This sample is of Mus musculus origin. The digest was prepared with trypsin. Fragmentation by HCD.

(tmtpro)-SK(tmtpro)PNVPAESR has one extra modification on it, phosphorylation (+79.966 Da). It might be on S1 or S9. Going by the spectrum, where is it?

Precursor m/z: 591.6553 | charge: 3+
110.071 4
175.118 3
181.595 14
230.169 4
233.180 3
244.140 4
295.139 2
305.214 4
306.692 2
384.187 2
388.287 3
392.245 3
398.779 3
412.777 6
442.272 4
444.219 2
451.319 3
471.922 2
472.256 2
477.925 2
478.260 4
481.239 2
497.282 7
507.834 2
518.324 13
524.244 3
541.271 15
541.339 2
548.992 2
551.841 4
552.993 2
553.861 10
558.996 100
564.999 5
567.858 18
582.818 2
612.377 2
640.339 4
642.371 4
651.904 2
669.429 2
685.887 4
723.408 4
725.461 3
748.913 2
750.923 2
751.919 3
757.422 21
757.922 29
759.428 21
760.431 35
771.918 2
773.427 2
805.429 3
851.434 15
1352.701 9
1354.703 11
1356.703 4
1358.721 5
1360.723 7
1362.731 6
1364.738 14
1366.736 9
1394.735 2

So it is S9: (tmtpro)-SK(tmtpro)PNVPAES(ph)R. Evidence: b_2^2+ at 412.777, b_4^2+ at 518.324 and b_5^2+ at 567.858. Fits S9. Does not fit S1.

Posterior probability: 99%
Fragment ions:
558.996 → p-98^3+
567.858 → b_5^2+
541.271 → y_5-98
851.434 → y_8-98
518.324 → b_4^2+
412.777 → b_2^2+
642.371 → y_9-98^2+
305.214 → cleaved tag
244.140 → y_2-98
640.339 → y_6-98
175.118 → y_1
392.245 → b_1
651.904 → b_7^2+
444.219 → y_4-98